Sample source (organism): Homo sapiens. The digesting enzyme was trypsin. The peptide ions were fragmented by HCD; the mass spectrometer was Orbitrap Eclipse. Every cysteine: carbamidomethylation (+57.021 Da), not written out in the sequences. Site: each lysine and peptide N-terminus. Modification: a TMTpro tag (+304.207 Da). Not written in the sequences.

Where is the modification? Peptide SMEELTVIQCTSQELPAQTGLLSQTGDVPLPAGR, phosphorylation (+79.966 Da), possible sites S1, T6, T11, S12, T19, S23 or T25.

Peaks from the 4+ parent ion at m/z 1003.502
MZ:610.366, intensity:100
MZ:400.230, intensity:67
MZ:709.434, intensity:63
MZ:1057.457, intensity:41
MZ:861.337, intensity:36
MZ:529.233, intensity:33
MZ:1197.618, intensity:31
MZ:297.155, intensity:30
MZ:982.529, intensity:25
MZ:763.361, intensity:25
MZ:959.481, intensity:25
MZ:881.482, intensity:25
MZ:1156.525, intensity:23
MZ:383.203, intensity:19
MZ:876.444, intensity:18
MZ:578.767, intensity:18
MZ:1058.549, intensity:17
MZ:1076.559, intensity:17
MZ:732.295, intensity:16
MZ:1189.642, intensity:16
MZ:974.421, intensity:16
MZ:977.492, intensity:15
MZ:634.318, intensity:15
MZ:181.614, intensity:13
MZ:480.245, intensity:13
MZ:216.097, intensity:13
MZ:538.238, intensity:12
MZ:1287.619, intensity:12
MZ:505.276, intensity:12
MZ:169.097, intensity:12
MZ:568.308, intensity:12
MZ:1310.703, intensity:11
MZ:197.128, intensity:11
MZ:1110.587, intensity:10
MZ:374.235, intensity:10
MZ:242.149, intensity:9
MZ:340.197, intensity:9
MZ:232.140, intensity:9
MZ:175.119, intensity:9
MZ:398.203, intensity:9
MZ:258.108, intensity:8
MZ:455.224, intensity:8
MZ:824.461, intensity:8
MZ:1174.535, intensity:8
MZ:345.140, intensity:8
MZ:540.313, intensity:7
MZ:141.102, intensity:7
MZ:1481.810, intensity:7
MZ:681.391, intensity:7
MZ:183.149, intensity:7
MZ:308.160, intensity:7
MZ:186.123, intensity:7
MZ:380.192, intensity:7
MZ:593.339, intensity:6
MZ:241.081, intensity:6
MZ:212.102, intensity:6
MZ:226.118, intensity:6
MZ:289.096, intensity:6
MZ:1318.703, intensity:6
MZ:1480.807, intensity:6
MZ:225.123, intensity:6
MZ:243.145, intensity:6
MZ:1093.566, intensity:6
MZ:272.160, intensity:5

b3+ at 732.295, b4+ at 861.337 and b5+ at 974.421: consistent with S1, not with T6. The ions b3+ at 732.295, b4+ at 861.337 and b5+ at 974.421 fit S1 and not T11. Putting the modification on S1 matches b3+ at 732.295, b4+ at 861.337 and b5+ at 974.421; putting it on S12 does not. S1 bears the modification, and the peptide is S(+79.97)MEELTVIQCTSQELPAQTGLLSQTGDVPLPAGR.

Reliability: 99%
Annotation: 141.102 = internal PA-CO, 169.097 = internal PA, 175.119 = y1+, 197.128 = internal VP, 216.097 = internal SQ, 226.118 = internal PAG, 232.140 = y2+, 242.149 = internal IQ, 258.108 = internal QE, 272.160 = internal TGL, 289.096 = internal QC, 297.155 = internal PAQ, 345.140 = internal SQE, 383.203 = y4-NH3+, 398.203 = internal PAQT, 400.230 = y4+, 455.224 = internal PAQTG, 505.276 = b2-H3PO4+, 568.308 = internal PAQTGL, 593.339 = y6-NH3+, 610.366 = y6+, 634.318 = b3-H3PO4+, 709.434 = y7+, 732.295 = b3+, 763.361 = b4-H3PO4+, 824.461 = y8+, 861.337 = b4+, 876.444 = b5-H3PO4+, 881.482 = y9+, 974.421 = b5+, 977.492 = b6-H3PO4+, 982.529 = y10+, 1057.457 = b6-H2O+, 1076.559 = b7-H3PO4+, 1093.566 = y11-NH3+, 1110.587 = y11+, 1156.525 = b7-H2O+, 1174.535 = b7+, 1189.642 = b8-H3PO4+, 1197.618 = y12+, 1287.619 = b8+, 1310.703 = y13+, 1480.807 = y15+, 1481.810 = y15+ isotope